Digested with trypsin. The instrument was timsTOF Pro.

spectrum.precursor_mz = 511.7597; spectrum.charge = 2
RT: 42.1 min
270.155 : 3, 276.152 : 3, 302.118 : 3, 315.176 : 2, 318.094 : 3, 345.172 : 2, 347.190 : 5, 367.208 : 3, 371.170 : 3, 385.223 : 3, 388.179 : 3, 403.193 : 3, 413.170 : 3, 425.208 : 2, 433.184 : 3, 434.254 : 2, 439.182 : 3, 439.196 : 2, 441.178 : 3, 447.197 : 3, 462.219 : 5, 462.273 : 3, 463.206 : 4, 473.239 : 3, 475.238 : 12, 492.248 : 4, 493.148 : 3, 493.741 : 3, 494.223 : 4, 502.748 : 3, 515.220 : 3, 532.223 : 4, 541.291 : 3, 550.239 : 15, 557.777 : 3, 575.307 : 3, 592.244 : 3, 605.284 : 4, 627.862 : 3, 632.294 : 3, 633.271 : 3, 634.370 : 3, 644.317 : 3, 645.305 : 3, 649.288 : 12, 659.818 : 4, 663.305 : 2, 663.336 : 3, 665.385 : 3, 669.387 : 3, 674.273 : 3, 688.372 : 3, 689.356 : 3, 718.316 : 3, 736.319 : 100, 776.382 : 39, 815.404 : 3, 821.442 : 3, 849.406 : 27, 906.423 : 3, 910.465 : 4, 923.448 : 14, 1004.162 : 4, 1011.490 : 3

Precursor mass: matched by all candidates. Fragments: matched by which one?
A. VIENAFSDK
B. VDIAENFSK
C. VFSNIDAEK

Answer C: VFSNIDAEK. Matches among the b and y ions: 2 for A, 2 for B and 8 for C.

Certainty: 99%
Fragment ions: 276.152 is y2, 345.172 is y6²⁺, 347.190 is y3, 462.219 is y4, 502.748 is precursor-H2O²⁺, 575.307 is y5, 689.356 is y6, 776.382 is y7, 906.423 is y8-NH3, 923.448 is y8